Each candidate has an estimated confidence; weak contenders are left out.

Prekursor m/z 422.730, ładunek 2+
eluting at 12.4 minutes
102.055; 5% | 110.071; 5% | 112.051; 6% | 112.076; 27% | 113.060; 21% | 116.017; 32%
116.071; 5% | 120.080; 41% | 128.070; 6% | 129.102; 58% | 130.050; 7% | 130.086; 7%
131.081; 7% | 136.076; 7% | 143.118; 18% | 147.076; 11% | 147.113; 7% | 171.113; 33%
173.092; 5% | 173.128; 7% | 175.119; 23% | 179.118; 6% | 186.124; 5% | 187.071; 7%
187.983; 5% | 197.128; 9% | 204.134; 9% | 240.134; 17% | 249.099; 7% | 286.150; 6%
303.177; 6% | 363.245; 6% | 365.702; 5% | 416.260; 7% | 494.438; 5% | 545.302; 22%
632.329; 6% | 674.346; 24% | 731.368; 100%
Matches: {"LGEELQR": "high, 99%"}
Mods: none | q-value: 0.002 | Residues the ladder does not order: none
Peaks accounted for: 102.06 E immonium, 143.12 a2, 171.11 b2, 175.12 y1, 187.07 int GE, 286.15 y2-NH3, 303.18 y2, 416.26 y3, 545.30 y4, 674.35 y5, 731.37 y6

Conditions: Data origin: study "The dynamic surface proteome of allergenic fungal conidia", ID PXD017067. Cleaved with trypsin. Instrument | Q Exactive.